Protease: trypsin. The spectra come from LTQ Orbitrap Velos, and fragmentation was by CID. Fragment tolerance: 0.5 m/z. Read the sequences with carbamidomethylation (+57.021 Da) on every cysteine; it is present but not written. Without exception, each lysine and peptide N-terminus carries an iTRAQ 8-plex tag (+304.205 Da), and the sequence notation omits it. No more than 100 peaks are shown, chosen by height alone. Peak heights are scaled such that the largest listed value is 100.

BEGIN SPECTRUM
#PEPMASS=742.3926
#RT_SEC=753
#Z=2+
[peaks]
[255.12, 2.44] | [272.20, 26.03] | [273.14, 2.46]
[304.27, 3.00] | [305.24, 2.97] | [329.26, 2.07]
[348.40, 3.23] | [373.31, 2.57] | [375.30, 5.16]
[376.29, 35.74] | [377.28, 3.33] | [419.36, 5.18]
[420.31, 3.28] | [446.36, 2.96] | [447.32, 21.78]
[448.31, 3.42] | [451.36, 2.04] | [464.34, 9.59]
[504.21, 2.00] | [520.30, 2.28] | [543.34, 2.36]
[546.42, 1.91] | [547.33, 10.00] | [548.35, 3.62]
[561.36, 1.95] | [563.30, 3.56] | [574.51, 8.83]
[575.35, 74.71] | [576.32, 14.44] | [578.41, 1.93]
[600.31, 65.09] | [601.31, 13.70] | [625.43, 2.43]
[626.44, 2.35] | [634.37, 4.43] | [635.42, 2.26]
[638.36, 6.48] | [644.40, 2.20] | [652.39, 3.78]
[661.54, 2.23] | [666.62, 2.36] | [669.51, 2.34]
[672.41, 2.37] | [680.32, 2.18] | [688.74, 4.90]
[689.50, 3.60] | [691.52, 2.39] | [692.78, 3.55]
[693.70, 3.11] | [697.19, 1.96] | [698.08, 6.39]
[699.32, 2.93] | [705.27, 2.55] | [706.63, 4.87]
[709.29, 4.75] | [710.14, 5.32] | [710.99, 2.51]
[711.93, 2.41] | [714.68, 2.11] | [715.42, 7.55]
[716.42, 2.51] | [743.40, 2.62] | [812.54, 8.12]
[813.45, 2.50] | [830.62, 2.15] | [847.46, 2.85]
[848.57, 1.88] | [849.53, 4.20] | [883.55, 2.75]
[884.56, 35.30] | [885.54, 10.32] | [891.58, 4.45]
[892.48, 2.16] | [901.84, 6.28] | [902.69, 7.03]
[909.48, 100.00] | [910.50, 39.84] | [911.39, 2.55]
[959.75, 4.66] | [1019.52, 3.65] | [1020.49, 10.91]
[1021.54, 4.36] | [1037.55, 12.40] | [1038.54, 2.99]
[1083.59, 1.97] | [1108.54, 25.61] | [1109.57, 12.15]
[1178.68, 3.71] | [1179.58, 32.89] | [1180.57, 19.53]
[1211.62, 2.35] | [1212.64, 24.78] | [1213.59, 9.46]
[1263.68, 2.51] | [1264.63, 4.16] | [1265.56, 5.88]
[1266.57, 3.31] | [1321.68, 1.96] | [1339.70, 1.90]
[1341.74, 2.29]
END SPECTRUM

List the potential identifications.
AAQPPDGAAEPR, 0.99

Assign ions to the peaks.
y2	272.20
y5	543.34
y6	600.31
y7	715.42
y8	812.54
y9	909.48
y10	1037.55
y11	1108.54
b1	376.29
b2	447.32
b3	575.35
b4	672.41
b6	884.56
b9	1083.59
b10	1212.64
y10-H2O	1019.52
y10-NH3	1020.49
a2	419.36
a3	547.33
a4	644.40
b1 iso1	377.28
b2 iso1	448.31
b3 iso1	576.32
y6 iso1	601.31
y7 iso1	716.42
y8 iso1	813.45
b6 iso1	885.54
y9 iso1	910.50
y10-NH3 iso1	1021.54
y10 iso1	1038.54
y11 iso1	1109.57
b10 iso1	1213.59

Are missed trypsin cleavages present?
There are none.

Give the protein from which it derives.
Breakpoint cluster region protein (Bcr, F1LXF1, Rattus norvegicus), residues 80 to 91.

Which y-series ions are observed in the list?
y2, y5, y6, y7, y8, y9, y10 and y11.

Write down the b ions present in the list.
b1, b2, b3, b4, b6, b9 and b10.